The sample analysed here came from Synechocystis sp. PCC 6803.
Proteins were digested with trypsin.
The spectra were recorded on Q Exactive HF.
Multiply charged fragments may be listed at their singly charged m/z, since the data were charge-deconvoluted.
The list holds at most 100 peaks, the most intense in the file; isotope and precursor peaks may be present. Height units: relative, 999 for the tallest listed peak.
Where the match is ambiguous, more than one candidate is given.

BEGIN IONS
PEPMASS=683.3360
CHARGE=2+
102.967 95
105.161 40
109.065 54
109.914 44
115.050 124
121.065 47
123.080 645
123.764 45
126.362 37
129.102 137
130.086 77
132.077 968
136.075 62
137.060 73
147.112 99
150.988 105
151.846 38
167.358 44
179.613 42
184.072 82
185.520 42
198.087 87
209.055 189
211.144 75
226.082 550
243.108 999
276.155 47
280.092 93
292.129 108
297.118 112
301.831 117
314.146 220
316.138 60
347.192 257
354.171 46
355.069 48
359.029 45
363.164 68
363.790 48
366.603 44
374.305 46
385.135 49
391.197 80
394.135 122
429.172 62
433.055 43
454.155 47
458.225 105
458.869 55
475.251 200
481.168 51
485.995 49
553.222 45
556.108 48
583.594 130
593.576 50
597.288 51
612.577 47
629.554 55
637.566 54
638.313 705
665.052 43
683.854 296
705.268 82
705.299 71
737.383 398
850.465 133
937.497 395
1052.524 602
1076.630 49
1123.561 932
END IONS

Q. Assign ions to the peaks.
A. b2 at 243.11; y10 at 1123.56; y5 at 638.31; y9 at 1052.52; b2-NH3 at 226.08; y6 at 737.38; y8 at 937.50; y3 at 347.19; b3 at 314.15; y4 at 475.25; y1-H2O at 129.10; y7 at 850.47; b3-NH3 at 297.12; internal-YQ at 292.13; y4-NH3 at 458.23; y1 at 147.11; internal-VYQ at 391.20; y1-NH3 at 130.09; internal-YQA at 363.16; immonium Y at 136.08; b4 at 429.17; y2 at 276.16

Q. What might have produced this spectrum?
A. NQADSLVYQAEK
Estimated confidence: 0.99

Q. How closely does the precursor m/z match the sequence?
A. Calc. m/z 683.3359, error +0.2 ppm.